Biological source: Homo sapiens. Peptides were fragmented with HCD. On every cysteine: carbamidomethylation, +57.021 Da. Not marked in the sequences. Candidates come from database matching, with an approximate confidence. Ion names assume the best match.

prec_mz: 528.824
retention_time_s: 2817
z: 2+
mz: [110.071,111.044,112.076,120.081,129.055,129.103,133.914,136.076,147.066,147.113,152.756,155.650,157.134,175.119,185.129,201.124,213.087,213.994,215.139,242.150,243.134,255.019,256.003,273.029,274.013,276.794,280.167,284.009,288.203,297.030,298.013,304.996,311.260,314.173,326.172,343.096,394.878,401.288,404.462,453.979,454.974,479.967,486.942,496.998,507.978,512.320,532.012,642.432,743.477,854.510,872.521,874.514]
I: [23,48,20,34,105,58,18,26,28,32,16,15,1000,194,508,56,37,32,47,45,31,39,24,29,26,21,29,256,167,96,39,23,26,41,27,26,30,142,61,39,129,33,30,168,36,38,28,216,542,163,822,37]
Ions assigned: 175.12 -> y1 +R, 288.20 -> y2 +I, 401.29 -> y3 +I, 642.43 -> y5 +LQ, 743.48 -> y6 +T, 872.52 -> y7 +E, 185.13 -> b2 +AL, 314.17 -> b3 +E, 512.32 -> y4-NH3, 854.51 -> y7-H2O, 157.13 -> a2, 215.14 -> internal TL, 242.15 -> internal LQ, 243.13 -> internal LE
Rank 1: ALETLQIIR
Posterior probability: 0.99
Calculated monoisotopic mass: 1055.6339 Da
Share of listed intensity explained: 69%
Backbone bonds with an ion: 6 of 8
From protein: DNA repair protein RAD51 homolog 3 (RAD51C, O43502)
Position in protein: 57-65
Organism: Homo sapiens
Measured neutral mass: 1055.633 Da